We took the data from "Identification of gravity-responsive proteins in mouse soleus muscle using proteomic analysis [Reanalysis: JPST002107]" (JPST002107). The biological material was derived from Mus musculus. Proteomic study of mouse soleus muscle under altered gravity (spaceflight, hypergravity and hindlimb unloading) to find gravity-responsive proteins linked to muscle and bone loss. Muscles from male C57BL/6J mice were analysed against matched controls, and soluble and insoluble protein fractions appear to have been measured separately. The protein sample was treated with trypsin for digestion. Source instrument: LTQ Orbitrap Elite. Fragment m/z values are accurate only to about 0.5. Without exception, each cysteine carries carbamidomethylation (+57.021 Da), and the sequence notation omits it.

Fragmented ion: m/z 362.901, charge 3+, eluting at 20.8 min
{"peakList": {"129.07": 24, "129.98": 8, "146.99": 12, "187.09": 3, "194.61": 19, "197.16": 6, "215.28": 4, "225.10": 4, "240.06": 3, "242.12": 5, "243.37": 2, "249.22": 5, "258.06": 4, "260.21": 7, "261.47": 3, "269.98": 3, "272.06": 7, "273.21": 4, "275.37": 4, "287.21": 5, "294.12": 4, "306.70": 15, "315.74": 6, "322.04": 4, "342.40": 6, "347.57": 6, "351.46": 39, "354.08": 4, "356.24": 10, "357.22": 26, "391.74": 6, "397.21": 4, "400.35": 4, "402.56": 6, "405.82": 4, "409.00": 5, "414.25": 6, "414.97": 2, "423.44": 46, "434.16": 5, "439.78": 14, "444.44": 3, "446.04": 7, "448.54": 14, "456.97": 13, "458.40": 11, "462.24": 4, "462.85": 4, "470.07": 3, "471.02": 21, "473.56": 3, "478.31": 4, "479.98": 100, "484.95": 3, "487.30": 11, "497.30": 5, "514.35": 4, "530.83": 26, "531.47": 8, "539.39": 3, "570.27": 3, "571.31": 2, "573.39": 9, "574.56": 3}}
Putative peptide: KLGSKDVVIK (prob. 99%)
PTMs: none
Calculated mass: 1085.6808 Da
Bonds covered: 7 of 9
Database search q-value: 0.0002
Protein match: Succinate--CoA ligase [ADP-forming] subunit beta, mitochondrial (Sucla2, Q9Z2I9)
Protein's organism: Mus musculus
Neutral mass: 1085.681 Da
Fragment matches: y1+ 146.99; y2+ 260.21; y4+ 458.40; y5+ 573.39; y6++ 351.46; y8++ 423.44; y9++ 479.98; b5+ 514.35; y1-H2O+ 129.07; b9++ or y9-H2O++ 471.02; precursor-H2O+++ 357.22; y5+ isotope 574.56